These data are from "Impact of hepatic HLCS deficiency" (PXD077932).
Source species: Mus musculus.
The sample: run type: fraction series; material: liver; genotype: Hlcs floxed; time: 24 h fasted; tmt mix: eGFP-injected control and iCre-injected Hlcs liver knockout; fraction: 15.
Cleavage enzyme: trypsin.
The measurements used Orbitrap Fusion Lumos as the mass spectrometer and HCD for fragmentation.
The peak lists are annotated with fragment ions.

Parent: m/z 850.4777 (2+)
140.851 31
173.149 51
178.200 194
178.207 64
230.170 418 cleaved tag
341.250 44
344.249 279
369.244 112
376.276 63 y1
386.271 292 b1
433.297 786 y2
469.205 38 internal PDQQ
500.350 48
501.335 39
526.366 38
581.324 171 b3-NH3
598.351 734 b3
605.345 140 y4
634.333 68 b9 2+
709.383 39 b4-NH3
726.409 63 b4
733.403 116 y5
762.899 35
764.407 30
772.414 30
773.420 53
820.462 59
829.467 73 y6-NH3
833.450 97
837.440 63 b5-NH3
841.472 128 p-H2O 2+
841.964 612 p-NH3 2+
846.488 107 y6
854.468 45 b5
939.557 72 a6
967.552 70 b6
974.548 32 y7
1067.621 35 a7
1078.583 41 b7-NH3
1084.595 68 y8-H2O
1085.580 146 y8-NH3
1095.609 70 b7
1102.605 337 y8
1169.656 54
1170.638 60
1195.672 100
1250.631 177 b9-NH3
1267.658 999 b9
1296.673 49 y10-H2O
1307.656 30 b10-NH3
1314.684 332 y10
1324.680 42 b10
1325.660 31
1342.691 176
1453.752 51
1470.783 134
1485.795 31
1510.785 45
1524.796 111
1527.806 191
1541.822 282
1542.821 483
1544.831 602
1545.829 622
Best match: [+229.1629]-RPDQQLQGDGK[+229.1629]
Assignment confidence: 0.99
Other contenders: none
Modified residues: a TMT 6/10/11-plex tag on the N-terminus and a TMT 6/10/11-plex tag on K11 | Formula: C66[13C]8H124N20[15N]2O23 | Share of listed intensity explained: 61% | Backbone bonds with an ion: 8 of 10 | From protein: SERPINE1 mRNA-binding protein 1 (Serbp1, Q9CY58) | Organism: Mus musculus | Measured neutral mass: 1698.941 Da